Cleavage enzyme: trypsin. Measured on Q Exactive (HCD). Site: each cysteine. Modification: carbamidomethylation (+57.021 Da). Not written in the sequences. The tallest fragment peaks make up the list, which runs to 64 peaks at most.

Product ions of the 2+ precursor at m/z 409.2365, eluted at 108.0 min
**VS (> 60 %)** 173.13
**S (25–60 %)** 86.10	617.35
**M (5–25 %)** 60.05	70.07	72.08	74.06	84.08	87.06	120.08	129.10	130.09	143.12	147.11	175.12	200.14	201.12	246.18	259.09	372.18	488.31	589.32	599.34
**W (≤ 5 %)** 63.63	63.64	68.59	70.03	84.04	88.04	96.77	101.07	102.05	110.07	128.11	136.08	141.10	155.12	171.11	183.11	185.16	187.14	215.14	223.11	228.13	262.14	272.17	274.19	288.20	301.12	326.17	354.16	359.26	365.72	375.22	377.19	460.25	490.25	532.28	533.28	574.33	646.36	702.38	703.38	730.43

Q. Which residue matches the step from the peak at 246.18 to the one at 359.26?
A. Between the peaks lies a gap of 113.08, matching leucine or isoleucine (L/I), for which the residue mass is 113.08.

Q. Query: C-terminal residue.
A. Lysine, i.e. K.

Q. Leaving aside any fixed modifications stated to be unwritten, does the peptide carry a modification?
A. No.

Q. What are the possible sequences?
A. TVEELVK (confidence 99%)

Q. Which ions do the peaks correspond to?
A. y1 147.11, y2 246.18, y3 359.26, y4 488.31, y5 617.35, b2 201.12, y1-H2O 129.10, y1-NH3 130.09, y5-H2O 599.34, b2-H2O 183.11, a1 74.06, a2 173.13, int(EE) 259.09, int(EEL-H2O) 354.16, int(EEL) 372.18, imm(V) 72.08, imm(E-H2O) 84.04, imm(K-NH3) 84.08, imm(L/I) 86.10, imm(E) 102.05

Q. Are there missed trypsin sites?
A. Zero.

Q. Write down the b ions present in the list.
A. b2.

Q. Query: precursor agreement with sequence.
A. Theory gives m/z 409.2369; the error is then -1.0 ppm.

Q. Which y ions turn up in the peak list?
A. y1, y2, y3, y4 and y5.